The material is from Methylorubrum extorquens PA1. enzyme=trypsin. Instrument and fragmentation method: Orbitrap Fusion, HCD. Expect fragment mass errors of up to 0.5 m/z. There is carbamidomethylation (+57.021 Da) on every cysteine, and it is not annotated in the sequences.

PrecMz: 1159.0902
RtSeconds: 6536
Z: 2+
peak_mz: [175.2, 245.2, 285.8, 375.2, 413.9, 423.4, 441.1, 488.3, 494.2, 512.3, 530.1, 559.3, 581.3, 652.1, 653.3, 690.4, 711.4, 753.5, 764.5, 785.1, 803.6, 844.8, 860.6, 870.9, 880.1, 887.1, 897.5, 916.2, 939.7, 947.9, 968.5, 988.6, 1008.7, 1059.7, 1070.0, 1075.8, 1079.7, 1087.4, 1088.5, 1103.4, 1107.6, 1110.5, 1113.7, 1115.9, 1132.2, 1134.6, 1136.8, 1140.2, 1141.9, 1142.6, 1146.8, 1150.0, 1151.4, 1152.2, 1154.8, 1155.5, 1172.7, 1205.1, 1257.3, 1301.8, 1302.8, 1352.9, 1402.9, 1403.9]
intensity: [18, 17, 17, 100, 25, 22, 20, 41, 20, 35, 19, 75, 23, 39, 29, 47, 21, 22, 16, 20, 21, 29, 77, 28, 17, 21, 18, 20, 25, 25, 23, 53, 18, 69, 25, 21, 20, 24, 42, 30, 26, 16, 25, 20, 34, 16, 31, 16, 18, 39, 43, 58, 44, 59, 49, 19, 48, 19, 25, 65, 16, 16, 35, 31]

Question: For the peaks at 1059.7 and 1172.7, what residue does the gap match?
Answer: The residue matching the gap of 113.0 is leucine or isoleucine (L/I), residue mass 113.1.

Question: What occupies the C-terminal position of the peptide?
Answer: Arginine (R).

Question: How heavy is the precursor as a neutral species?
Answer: Applying (m/z − 1.00728) × 2 yields 2316.166 Da.

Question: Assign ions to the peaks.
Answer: {"175.2": "y1 +R", "375.2": "y3 +AE", "488.3": "y4 +L", "559.3": "y5 +A", "690.4": "y6 +M", "803.6": "y7 +L", "860.6": "y8 +G", "988.6": "y9 +Q", "1059.7": "y10 +A", "1172.7": "y11 +L", "1301.8": "y12 +E", "1402.9": "y13 +T", "530.1": "b5", "441.1": "b4-H2O", "512.3": "b5-H2O", "897.5": "b9-H2O", "1150.0": "precursor-H2O²⁺", "1302.8": "y12 M+1", "1403.9": "y13 M+1"}

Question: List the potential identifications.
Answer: EVETASANLTELAQGLMALAER
ID confidence: 99%

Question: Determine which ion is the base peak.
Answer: That's y3 at m/z 375.2, in other words the last 3 residues (AER), charge 1+.

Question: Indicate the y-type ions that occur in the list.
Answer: y1, y3, y4, y5, y6, y7, y8, y9, y10, y11, y12 and y13.